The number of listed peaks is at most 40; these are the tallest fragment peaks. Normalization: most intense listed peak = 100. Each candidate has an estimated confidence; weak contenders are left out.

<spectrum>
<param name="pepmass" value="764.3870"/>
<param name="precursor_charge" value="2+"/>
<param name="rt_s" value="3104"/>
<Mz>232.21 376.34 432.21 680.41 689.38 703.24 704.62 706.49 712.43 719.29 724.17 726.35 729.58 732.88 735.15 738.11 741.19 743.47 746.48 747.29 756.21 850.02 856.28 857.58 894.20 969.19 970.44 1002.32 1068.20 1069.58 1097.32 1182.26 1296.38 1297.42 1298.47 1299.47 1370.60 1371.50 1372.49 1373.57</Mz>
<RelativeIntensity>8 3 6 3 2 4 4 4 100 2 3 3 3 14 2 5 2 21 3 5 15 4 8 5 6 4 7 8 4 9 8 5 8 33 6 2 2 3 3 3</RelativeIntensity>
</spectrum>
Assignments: none made
Likeliest peptide: no confident match
Observed mass: 1526.759 Da

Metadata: Species sampled: Homo sapiens. Sample conditions: run type: fraction series; material: hiPSC-derived pancreatic endocrine cells and adult pancreatic islets (mixed in TMT pool); extract: basic pH reversed-phase peptide fraction. The digesting enzyme was trypsin. Peptides were fragmented with CID and the spectra were recorded on Orbitrap Fusion. Fragment m/z values are accurate only to about 0.5.